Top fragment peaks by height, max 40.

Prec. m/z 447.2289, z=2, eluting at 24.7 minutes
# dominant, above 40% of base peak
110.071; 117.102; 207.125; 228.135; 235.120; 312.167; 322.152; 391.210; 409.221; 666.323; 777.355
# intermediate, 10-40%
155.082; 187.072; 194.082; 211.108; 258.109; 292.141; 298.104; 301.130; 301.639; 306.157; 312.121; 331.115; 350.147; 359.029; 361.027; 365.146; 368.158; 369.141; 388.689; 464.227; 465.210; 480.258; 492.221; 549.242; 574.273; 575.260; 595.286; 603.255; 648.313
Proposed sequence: VQADAPHGV (99%)
Modifications: none
Monoisotopic mass: 892.4403 Da
Share of listed intensity explained: 60%
Cleavages seen: 6 of 8
Protein: Ubiquitin carboxyl-terminal hydrolase 7 (USP7, Q93009)
Neutral mass: 892.443 Da
Residues the ladder does not order: V1-Q2, H7-G8
Peak annotations:
312.167,y_3
235.120,internal PH
409.221,y_4
666.323,y_7
391.210,y_4-18
777.355,y_8-17
110.071,H immonium
228.135,b_2
207.125,internal PH-28
211.108,b_2-17
480.258,y_5
595.286,y_6
388.689,b_8(2+)
306.157,internal APH
258.109,internal ADA
292.141,internal PHG
648.313,y_7-18
187.072,internal AD

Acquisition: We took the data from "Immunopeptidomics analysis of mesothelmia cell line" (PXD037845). Organism(s): Homo sapiens. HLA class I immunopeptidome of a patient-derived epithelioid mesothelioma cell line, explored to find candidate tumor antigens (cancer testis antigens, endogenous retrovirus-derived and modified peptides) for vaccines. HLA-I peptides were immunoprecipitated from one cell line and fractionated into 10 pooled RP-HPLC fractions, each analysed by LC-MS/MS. A protease was not used on the sample before the peptides were measured. For these measurements the instrument was Orbitrap Fusion.